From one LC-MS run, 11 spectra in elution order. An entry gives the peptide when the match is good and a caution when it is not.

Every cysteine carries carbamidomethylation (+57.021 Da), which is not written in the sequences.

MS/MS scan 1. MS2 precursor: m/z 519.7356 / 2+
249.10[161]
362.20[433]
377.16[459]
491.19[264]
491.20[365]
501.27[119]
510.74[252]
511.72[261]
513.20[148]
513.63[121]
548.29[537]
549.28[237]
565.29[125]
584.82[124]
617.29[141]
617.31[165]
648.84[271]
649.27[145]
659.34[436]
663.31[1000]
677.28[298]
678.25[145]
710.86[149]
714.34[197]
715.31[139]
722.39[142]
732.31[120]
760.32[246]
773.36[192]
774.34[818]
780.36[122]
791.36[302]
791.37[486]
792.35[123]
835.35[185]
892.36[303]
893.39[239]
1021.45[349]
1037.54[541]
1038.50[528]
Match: no peptide assigned

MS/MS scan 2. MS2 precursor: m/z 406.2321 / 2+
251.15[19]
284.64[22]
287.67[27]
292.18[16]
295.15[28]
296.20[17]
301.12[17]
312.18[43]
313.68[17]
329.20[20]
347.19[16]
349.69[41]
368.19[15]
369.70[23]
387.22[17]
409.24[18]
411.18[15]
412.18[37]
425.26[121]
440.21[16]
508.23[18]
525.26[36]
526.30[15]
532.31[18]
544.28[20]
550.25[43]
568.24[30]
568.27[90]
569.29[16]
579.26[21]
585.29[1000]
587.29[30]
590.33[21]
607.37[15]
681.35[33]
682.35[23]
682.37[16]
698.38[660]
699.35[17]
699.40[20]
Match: no confident match

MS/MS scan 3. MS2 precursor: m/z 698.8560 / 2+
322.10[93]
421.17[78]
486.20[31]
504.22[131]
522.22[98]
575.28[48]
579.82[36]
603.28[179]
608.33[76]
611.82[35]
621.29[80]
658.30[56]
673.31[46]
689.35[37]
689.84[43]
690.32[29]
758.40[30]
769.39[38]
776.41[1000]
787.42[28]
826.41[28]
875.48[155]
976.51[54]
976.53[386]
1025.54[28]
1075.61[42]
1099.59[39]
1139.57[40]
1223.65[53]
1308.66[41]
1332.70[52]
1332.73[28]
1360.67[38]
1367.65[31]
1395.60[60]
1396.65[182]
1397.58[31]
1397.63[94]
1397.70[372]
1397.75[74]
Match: unidentified

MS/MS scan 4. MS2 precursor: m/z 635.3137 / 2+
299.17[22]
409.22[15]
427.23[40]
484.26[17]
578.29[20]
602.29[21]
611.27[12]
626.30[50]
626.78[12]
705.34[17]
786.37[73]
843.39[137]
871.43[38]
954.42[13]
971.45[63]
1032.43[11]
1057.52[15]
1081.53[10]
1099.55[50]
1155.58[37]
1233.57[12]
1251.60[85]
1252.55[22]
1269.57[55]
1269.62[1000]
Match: no reliable match

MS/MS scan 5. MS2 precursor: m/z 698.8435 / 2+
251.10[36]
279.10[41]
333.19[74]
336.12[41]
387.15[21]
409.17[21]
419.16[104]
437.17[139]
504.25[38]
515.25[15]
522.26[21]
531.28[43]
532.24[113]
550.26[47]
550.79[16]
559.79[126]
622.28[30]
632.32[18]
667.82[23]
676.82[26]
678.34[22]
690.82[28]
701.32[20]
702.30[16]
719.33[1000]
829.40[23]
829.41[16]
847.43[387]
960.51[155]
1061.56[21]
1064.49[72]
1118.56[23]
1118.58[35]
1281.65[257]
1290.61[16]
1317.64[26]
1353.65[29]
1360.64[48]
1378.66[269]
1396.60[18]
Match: no reliable match

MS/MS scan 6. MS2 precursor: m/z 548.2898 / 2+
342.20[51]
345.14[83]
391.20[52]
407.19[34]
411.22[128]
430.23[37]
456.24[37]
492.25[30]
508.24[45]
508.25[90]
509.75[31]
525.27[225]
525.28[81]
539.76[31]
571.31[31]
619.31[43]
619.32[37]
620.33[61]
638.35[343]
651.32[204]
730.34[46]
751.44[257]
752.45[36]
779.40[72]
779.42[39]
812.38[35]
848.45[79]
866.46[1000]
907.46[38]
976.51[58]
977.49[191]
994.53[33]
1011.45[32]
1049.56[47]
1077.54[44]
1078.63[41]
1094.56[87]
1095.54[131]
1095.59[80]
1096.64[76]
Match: unassigned

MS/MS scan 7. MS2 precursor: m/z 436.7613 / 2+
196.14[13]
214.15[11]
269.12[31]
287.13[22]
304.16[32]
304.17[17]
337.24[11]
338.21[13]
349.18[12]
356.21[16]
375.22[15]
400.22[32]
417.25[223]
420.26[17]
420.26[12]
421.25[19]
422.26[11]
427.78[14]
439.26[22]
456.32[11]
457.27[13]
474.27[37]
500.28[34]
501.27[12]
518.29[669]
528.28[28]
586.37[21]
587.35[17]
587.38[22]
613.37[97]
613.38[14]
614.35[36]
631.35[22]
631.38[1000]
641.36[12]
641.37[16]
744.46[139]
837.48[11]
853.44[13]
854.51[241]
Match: QILTLER
ID confidence: 0.98
Alternative assignments: none close
Calculated mass: 871.5127 Da
Matched intensity: 78%
Fragment assignments: a2 214.15; y2-17 287.13; y2 304.16; b3-17 338.21; y3-17 400.22; y3 417.25; b4-17 439.26; LTLE internal 457.27; y4-18 500.28; y4-17 501.27; y4 518.29; y5-18 613.37; y5-17 614.35; y5 631.38; y6 744.46

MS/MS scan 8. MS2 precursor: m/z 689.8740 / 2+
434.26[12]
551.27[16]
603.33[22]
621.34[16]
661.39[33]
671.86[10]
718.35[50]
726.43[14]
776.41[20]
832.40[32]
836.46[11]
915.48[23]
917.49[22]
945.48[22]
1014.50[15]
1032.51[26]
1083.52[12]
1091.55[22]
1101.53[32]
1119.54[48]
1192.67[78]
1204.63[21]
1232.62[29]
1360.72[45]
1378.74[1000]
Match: not identified

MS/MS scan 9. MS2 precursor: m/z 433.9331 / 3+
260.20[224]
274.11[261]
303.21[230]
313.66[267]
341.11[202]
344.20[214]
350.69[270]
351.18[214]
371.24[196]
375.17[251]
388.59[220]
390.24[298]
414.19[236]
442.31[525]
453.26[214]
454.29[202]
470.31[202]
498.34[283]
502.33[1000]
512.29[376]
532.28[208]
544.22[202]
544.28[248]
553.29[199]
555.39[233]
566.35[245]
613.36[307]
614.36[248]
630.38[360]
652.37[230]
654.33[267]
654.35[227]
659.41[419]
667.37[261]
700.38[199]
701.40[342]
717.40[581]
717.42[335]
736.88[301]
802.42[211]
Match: no reliable match

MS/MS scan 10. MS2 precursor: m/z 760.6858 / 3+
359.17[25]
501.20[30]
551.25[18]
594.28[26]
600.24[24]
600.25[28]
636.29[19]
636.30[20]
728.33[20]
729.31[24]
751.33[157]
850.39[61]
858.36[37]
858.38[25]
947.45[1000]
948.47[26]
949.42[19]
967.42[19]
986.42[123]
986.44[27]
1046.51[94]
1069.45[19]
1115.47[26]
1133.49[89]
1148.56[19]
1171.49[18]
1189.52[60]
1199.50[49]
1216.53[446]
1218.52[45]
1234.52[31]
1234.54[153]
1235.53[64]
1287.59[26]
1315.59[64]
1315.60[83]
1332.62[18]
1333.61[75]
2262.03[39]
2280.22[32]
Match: unknown

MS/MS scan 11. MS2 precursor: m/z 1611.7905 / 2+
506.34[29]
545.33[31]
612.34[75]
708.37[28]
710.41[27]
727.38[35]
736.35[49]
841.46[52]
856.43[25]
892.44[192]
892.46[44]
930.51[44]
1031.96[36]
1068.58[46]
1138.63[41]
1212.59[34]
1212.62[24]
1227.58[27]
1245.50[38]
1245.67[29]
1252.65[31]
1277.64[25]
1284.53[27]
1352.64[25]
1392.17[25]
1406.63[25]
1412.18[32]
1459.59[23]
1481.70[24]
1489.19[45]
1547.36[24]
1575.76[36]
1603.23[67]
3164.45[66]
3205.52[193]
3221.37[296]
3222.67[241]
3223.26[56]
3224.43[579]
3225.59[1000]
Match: none found

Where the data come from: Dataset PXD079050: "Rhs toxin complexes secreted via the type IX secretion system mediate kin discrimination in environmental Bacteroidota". The sample was taken from Chryseobacterium nematophagum. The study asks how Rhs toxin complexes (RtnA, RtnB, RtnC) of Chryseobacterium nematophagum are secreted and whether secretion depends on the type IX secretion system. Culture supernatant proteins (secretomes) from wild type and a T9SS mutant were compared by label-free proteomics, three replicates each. The sample: material: culture supernatant (secreted proteins); time: overnight culture; extract: TCA precipitation. Peptides were produced with trypsin as the protease. The measurements were made on timsTOF HT.